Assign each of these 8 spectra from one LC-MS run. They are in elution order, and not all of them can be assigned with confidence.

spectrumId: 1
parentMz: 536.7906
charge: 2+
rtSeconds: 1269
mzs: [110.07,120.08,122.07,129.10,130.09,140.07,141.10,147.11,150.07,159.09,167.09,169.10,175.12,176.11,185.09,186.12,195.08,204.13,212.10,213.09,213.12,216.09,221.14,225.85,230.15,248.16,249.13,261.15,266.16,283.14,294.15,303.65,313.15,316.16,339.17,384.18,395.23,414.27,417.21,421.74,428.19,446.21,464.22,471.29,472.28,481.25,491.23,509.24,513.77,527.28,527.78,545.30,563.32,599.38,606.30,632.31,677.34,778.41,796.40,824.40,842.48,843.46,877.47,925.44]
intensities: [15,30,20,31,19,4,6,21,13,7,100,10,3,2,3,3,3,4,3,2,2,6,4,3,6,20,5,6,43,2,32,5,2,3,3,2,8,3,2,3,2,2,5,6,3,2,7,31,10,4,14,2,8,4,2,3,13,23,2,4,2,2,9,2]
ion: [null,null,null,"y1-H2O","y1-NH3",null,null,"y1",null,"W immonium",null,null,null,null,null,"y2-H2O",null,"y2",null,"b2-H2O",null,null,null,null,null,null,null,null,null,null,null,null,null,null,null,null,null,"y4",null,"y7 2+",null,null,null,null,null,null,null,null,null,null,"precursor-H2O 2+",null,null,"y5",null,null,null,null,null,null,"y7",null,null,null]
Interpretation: ETGWK(cam)PLGK
Certainty: doubtful, 30%

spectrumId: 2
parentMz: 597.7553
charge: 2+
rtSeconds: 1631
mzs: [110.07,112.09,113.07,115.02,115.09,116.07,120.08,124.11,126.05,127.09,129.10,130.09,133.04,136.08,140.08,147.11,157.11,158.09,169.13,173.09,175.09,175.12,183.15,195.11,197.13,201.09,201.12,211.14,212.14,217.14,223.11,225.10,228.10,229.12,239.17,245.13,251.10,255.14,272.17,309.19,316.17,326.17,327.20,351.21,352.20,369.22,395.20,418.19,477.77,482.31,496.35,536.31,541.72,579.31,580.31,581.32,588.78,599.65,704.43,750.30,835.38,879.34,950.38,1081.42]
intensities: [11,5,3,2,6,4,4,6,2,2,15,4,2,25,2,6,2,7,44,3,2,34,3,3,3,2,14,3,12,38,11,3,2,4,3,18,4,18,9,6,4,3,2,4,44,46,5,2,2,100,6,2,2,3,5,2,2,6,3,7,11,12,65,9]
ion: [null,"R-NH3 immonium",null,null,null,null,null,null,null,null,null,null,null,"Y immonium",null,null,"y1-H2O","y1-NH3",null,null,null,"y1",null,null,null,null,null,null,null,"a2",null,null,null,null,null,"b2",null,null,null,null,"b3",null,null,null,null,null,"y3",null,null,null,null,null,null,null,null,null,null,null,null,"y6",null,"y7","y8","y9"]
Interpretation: LMAED(-h2o)EEGYR
Certainty: tentative, 45%
Close rivals: LMAEDEE(-h2o)GYR (doubtful, 20%); LMAEDE(-h2o)EGYR (doubtful, 20%)
Localization is not certain.

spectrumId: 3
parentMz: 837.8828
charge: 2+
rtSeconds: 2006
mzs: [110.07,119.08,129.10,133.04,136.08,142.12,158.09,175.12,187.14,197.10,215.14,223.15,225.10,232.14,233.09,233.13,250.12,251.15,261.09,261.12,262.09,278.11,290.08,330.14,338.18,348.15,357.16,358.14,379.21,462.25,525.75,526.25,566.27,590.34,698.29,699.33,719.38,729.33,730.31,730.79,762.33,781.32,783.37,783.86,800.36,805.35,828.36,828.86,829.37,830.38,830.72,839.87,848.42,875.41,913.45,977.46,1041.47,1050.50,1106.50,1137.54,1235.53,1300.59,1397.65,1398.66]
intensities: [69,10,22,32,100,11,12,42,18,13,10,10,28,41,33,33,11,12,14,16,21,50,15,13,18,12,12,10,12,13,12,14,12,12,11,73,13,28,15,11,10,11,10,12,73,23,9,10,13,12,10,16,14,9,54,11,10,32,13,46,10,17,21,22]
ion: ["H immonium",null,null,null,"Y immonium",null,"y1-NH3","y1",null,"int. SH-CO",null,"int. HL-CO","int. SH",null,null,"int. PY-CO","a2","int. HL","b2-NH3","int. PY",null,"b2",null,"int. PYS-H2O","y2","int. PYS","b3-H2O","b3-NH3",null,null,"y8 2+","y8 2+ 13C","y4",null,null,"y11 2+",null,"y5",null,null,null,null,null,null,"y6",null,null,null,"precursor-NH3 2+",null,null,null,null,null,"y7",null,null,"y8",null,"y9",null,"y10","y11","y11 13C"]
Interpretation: YNPYSHLAYNNYR
Certainty: confident, 99%
Chemical formula: C77H103N21O22
Cleavages seen: 10 of 12
Species: Homo sapiens
Peptide ends: one end was not made by the enzyme
Order not shown by the fragments: Y1-N2

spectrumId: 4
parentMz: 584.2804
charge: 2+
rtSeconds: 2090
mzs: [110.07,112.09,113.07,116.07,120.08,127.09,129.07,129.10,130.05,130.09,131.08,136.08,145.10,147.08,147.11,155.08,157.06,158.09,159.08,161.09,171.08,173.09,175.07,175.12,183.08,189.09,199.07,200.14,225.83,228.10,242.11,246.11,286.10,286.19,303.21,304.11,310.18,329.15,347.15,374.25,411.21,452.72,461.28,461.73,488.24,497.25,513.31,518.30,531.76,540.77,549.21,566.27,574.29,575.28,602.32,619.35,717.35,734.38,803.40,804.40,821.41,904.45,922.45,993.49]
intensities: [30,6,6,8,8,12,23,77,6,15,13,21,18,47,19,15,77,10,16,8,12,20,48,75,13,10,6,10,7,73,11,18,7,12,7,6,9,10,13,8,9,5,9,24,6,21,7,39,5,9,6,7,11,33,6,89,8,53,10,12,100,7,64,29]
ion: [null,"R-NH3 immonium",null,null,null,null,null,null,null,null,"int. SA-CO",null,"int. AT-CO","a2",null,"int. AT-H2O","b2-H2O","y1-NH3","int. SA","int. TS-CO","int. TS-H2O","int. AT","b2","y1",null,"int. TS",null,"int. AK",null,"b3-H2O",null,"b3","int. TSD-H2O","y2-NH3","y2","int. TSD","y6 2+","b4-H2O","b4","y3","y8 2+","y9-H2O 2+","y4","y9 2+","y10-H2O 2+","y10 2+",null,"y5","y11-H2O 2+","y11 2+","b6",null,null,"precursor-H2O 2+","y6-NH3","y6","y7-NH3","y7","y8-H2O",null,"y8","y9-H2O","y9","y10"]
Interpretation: SSATSDTGSAKR
Certainty: confident, 99%
Chemical formula: C44H78N16O21
Cleavages seen: 11 of 11
Species: Homo sapiens
Peptide ends: one end was not made by the enzyme
Order not shown by the fragments: none

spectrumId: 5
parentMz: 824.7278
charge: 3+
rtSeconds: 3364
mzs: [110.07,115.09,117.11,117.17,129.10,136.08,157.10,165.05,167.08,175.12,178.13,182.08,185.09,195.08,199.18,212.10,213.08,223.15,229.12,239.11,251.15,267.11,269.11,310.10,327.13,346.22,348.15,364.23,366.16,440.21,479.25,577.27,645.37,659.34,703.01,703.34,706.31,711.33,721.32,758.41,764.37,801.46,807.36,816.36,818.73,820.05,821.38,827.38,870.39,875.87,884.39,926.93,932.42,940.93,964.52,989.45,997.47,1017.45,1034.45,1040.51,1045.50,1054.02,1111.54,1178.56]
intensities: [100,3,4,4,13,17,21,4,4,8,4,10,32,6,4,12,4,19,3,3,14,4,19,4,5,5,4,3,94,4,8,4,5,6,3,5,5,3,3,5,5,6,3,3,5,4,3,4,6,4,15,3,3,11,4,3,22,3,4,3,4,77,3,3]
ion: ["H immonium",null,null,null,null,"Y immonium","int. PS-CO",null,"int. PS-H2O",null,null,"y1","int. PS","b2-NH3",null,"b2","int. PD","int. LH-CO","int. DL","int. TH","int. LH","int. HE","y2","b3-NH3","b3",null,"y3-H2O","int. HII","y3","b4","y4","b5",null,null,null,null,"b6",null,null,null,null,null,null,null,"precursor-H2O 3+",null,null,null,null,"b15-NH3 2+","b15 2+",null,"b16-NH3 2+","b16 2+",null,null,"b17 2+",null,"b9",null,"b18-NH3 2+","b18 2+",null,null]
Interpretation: NPDLHEDNVTEQTHHIIIPSY
Certainty: confident, 99%
Chemical formula: C108H162N30O37
Cleavages seen: 12 of 20
Species: Homo sapiens
Peptide ends: one end was not made by the enzyme
Order not shown by the fragments: N1-P2, D7-V9, T10-H15

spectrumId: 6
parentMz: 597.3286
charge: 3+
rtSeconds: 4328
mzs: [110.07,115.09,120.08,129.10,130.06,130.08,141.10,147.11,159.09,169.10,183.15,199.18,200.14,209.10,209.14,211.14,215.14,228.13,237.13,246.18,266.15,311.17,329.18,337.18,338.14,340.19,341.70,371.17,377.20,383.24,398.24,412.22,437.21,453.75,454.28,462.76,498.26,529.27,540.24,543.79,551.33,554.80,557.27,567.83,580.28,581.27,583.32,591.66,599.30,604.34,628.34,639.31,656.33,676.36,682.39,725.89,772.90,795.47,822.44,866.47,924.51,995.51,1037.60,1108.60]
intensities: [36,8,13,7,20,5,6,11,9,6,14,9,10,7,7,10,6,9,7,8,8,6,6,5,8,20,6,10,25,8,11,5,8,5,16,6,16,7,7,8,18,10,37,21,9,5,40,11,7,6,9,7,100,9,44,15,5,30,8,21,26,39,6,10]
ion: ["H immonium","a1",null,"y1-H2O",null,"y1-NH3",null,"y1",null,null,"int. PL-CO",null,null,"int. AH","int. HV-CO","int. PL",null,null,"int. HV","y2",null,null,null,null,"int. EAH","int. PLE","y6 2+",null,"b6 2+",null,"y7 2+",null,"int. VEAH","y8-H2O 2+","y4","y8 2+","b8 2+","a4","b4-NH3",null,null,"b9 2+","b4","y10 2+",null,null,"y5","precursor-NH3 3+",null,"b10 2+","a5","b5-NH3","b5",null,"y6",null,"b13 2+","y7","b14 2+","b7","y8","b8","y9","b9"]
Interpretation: (carb)-VREEVPLELVEAHVK
Certainty: leaning, 70%

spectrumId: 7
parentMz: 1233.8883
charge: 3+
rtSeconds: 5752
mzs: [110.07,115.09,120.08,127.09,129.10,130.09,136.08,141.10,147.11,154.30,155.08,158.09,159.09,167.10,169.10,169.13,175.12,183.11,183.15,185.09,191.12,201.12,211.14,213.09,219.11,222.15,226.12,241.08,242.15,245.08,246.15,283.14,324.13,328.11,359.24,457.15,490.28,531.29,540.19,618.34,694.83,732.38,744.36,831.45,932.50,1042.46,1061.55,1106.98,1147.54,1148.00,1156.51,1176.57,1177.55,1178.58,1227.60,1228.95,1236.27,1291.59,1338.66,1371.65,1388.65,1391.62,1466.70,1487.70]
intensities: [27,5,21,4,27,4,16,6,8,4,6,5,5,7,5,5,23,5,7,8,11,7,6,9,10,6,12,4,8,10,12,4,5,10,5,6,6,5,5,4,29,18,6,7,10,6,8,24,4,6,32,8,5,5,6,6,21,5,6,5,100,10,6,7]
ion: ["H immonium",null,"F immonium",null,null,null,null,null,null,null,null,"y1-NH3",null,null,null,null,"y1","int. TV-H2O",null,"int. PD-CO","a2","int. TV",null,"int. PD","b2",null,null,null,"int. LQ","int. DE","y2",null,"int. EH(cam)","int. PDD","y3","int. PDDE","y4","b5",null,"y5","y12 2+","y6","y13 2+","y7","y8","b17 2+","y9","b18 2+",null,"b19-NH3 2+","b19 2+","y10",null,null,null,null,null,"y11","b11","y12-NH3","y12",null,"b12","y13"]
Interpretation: AFLQAILEH(cam)EEQDEEEDEVPDDETVNQMIAR
Certainty: doubtful, 35%
Close rivals: AFLQAILE(cam)HEEQDEEEDEVPDDETVNQMIAR (doubtful, 10%); AFLQAILEHE(cam)EQDEEEDEVPDDETVNQMIAR (doubtful, 10%); AFLQAILEHEE(cam)QDEEEDEVPDDETVNQMIAR (doubtful, 10%)
Localization is not certain.

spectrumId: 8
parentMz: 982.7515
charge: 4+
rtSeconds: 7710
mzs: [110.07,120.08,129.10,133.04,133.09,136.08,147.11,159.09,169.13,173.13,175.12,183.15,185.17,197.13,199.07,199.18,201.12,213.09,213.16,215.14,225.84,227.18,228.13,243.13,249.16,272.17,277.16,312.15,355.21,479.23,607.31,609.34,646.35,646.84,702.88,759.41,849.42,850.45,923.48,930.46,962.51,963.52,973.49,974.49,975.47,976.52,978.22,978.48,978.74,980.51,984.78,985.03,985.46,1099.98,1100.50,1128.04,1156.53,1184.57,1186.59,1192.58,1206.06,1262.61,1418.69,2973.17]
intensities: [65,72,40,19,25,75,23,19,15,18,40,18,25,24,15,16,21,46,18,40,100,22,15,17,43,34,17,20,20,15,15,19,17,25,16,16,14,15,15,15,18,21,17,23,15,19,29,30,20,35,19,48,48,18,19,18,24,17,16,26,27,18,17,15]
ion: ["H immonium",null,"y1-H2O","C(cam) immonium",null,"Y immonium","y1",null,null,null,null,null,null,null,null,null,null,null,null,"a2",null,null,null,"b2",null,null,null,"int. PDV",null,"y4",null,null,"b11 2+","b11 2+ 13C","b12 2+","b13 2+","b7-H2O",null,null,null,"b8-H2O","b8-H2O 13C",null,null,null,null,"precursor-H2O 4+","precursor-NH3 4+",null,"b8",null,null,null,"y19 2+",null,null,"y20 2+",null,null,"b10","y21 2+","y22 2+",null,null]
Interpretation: EIIC(cam)HLTLPDVLLVISTLEVLYMLTEM(ox)GDVAC(cam)TK with a sodium ion in place of a proton (+21.982 Da); the site is not settled
Certainty: doubtful, 20%
Close rivals: EIIC(cam)HLTLPDVLLVISTLEVLYM(ox)LTEMGDVAC(cam)TK with a sodium ion in place of a proton (+21.982 Da) (unlocalised) (doubtful, 15%)
Localization is not certain.

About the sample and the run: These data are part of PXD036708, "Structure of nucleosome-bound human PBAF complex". The sample analysed here came from Homo sapiens. The sample was digested using trypsin. MS instrument: Q Exactive | fragmentation: HCD.